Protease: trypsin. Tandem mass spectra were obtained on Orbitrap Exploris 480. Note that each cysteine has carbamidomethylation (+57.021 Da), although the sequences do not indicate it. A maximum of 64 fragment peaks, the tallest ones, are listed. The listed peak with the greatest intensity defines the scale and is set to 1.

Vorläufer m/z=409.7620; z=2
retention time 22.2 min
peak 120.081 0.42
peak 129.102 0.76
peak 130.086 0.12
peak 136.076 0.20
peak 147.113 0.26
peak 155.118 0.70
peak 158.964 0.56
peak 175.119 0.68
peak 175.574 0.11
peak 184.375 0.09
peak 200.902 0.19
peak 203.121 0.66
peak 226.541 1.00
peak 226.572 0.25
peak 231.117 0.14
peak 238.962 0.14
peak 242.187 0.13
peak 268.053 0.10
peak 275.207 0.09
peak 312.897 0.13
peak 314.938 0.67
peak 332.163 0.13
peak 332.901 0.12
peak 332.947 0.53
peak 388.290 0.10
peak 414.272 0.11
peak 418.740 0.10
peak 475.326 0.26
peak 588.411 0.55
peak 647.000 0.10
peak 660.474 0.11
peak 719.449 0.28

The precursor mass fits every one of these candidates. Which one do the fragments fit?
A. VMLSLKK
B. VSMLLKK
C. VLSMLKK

(A)

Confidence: 99%
Labelled peaks:
| m/z | ion |
|---|---|
| 129.10 | y1-H2O |
| 203.12 | a2 |
| 588.41 | y5 |
| 719.45 | y6 |
| 147.11 | y1 |
| 475.33 | y4 |
| 231.12 | b2 |
| 332.16 | internal-MLS |
| 130.09 | y1-NH3 |
| 388.29 | y3 |
| 275.21 | y2 |